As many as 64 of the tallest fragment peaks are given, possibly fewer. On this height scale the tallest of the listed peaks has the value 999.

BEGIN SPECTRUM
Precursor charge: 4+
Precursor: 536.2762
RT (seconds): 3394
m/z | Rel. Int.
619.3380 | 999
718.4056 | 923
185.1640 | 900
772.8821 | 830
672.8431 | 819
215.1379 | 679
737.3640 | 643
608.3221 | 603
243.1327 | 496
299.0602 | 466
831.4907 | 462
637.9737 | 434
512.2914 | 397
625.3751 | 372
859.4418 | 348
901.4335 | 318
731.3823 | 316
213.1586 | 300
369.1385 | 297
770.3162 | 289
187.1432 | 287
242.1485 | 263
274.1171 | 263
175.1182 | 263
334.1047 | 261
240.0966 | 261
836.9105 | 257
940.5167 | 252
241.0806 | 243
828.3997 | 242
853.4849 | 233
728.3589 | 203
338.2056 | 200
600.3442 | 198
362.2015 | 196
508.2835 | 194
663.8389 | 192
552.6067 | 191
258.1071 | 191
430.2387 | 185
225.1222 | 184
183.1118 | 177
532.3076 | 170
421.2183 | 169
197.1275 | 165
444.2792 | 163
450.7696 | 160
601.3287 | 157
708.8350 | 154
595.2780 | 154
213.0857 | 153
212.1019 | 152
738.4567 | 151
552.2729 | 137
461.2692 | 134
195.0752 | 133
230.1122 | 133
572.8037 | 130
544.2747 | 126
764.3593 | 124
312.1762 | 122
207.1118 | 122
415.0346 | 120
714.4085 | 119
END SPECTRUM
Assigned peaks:
185.1640 a2
213.1586 b2
450.7696 y7 2+
508.2835 y8 2+
572.8037 y9 2+
608.3221 y10 2+
663.8389 y11-H2O 2+
672.8431 y11 2+
728.3589 y12-H2O 2+
737.3640 y12 2+
772.8821 y13 2+
828.3997 y14-NH3 2+
836.9105 y14 2+
901.4335 y15 2+
Hits: {"VLQEQAEEAEDRAERLQK": "99%"}
Formula: C88H148N28O34
Calculated mass: 2141.0713 Da
Matched intensity: 31%
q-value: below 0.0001
From protein: Tropomyosin alpha-3 chain-like (LOC115581997, A0A671UX99)
Protein positions: 17-34
Species: Sparus aurata
Precursor neutral mass: 2141.076 Da
Order not fixed by the main ion series: V1-L2, R12-K18

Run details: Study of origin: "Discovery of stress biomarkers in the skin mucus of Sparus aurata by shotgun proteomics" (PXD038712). The sample material stems from Sparus aurata. Sample conditions: material: skin mucus; treatment: hypoxia. Digestion protease: trypsin. Instrument used: Q Exactive.